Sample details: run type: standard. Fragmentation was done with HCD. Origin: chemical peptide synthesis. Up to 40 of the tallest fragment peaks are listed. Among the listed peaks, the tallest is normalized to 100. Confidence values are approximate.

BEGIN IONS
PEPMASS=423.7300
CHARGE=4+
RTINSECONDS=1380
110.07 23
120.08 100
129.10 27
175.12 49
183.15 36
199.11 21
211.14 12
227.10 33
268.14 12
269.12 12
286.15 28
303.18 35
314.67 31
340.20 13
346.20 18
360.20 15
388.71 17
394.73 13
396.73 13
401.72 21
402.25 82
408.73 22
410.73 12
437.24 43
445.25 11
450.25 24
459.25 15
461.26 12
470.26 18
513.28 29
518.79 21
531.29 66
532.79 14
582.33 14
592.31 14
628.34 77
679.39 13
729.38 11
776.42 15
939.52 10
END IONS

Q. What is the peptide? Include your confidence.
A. PPLSQRHTFPEVQR, probability 0.98

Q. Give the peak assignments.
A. 120.08: imm F, 402.25: y3, 628.34: y5, 531.29: y4, 175.12: y1, 183.15: internal-PL-CO, 303.18: y2, 227.10: internal-PE, 314.67: y5++, 513.28: y4-H2O, 286.15: y2-NH3, 450.25: b8-H2O++, 110.07: imm H, 408.73: b7++, 199.11: internal-PE-CO, 459.25: b8++, 532.79: b9++, 340.20: b6++, 679.39: b6, 211.14: internal-PL

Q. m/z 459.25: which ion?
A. The annotation at m/z 459.25 is b8++, which stands for the first 8 residues (PPLSQRHT), charge 2+.

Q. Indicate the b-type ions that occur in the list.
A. b6, b7, b8 and b9.